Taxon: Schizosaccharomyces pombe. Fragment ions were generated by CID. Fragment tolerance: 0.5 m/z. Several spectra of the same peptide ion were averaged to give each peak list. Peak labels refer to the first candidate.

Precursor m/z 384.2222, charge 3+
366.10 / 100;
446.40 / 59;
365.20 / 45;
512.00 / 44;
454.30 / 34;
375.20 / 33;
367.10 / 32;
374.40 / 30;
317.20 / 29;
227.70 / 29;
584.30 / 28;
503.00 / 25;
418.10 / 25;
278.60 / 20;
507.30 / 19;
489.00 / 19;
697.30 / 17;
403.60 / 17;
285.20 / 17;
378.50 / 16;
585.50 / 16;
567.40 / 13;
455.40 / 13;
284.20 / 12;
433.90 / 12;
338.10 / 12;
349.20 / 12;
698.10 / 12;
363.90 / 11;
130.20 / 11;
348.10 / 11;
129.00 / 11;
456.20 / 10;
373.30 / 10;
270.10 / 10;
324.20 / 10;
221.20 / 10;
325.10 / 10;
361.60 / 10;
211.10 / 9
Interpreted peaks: 317.20: y3 +GLK; 454.30: y4 +H; 567.40: y5 +L; 433.90: y7²⁺ +WL; 507.30: y8²⁺ +F; 285.20: b2 +HF; 584.30: b4 +WL; 697.30: b5 +L; 349.20: b5²⁺; 446.40: b7²⁺ +HG; 503.00: b8²⁺ +L; 227.70: y4²⁺ or y6³⁺; 378.50: precursor-H2O³⁺; 455.40: y4 iso1
Peptide call: HFWLLHGLK
Match probability: 0.99
Modified residues: none
Bonds covered: 7 of 8
Protein: Probable glutamate 5-kinase (SPAC17H9.13c, O13810)
Residues: 285-293
Organism: Schizosaccharomyces pombe
Residues whose order the peaks leave open: W3-L4